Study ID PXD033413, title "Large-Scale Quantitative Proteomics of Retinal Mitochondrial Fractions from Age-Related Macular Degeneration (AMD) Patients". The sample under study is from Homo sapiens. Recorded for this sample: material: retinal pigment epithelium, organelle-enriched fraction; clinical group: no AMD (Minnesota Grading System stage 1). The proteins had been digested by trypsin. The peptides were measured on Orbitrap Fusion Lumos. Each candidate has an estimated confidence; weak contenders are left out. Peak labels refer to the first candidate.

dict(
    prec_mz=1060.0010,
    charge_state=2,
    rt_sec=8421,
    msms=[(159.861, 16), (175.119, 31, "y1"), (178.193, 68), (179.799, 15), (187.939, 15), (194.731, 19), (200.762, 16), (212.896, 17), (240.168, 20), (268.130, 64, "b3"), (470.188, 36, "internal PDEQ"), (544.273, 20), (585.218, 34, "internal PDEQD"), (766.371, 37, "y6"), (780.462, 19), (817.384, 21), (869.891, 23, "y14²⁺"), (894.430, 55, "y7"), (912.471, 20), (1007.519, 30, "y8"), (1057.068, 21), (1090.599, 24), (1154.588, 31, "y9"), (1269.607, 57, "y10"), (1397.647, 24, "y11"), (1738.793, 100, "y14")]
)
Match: (ac)-AGPLPDEQDFIQAYEEVR
Certainty: 99%
Calculated mass: 2117.9906 Da | Explained intensity: 63% | Backbone bonds with an ion: 9 of 17 | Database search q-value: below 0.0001 | Protein match: Isoform 9 of Plectin (PLEC, Q15149-9) | Protein positions: 2-19 | Species: Homo sapiens | Measured neutral mass: 2117.987 Da